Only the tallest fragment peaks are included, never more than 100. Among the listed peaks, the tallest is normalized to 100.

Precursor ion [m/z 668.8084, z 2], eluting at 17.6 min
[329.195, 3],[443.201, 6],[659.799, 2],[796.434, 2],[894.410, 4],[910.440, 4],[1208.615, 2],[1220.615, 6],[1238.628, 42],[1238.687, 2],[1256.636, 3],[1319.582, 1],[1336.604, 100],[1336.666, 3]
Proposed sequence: RGNDPLTSS[Phospho]PGR
Estimated probability: 0.45
Alternative assignments: RGNDPLTS[Phospho]SPGR, probability 0.10; RGNDPLT[Phospho]SSPGR, probability 0.05
The peaks do not settle the modification site.
Fragment assignments, assuming the first: y3 = 329.195; b4 = 443.201; precursor-H2O++ = 659.799; y8-H3PO4 = 796.434; y8 = 894.410; b9-H3PO4 = 910.440; precursor = 1336.604

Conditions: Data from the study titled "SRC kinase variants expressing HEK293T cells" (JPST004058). Organism: Homo sapiens. Sample conditions: strain: HEK293T; material: cell lysate; extract: TiO2 phosphopeptide enrichment. The protease here was trypsin.